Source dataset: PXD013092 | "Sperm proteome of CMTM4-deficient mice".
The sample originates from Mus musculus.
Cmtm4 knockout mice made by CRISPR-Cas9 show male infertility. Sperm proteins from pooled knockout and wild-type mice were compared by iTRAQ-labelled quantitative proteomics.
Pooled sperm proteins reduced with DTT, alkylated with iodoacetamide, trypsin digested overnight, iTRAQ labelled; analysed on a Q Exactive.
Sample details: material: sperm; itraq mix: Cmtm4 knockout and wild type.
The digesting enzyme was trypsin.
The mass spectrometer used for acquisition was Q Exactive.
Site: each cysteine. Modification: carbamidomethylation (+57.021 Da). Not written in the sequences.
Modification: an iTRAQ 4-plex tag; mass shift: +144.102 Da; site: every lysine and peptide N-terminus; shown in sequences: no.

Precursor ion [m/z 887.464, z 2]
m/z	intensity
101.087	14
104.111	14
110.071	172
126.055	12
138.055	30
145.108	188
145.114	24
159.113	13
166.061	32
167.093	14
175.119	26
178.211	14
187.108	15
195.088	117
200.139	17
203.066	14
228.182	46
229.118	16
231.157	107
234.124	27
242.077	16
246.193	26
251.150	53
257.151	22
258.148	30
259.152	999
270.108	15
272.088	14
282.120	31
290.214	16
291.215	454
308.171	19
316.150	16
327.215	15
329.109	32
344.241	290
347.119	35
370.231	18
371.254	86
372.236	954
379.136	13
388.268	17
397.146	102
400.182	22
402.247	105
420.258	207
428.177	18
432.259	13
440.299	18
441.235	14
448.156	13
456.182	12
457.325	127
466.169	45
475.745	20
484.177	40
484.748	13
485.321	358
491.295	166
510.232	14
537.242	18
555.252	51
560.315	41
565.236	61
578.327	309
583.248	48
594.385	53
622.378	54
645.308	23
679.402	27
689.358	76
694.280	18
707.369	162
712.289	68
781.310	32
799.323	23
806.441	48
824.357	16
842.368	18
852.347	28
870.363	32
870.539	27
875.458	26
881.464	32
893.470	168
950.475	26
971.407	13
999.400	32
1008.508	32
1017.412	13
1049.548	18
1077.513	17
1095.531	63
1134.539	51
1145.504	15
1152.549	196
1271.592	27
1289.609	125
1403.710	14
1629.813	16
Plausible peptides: {"NIIHGSDSVESAEK": "99%"}
Mods: only the fixed ones
Calculated mass: 1772.9148 Da
Backbone bonds with an ion: 12 of 13
Observed mass: 1772.913 Da
Order not shown by the fragments: S6-D7
Assigned peaks: b(1) = 259.15 | b(2) = 372.24 | y(1) = 291.22 | b(3) = 485.32 | y(4) = 578.33 | a(2) = 344.24 | y(2) = 420.26 | y(10) = 1152.55 | tag ion = 145.11 | H immonium = 110.07 | y(7) = 893.47 | y(3) = 491.30 | y(5) = 707.37 | a(3) = 457.33 | y(11) = 1289.61 | int. HG = 195.09 | a(1) = 231.16 | y(2)-H2O = 402.25 | int. HGSD = 397.15 | y(5)-H2O = 689.36 | y(9) = 1095.53 | b(4) = 622.38 | a(4) = 594.39 | int. IH = 251.15 | y(10)-H2O = 1134.54 | y(6) = 806.44 | y(4)-H2O = 560.32 | int. GSDS = 347.12 | b(7) = 881.46 | int. HGS = 282.12 | b(5) = 679.40 | y(11)-H2O = 1271.59 | y(7)-H2O = 875.46 | b(8)-H2O = 950.48 | y(11) 2+ = 645.31 | b(8)-H2O 2+ = 475.75 | int. IHG = 308.17 | b(9)-H2O = 1049.55 | y(9)-H2O = 1077.51 | int. SVE = 316.15 | int. VE = 229.12 | int. SV = 187.11 | b(7) 2+ = 441.24 | int. HG-CO = 167.09 | int. SD = 203.07 | b(8) 2+ = 484.75 | int. SV-CO = 159.11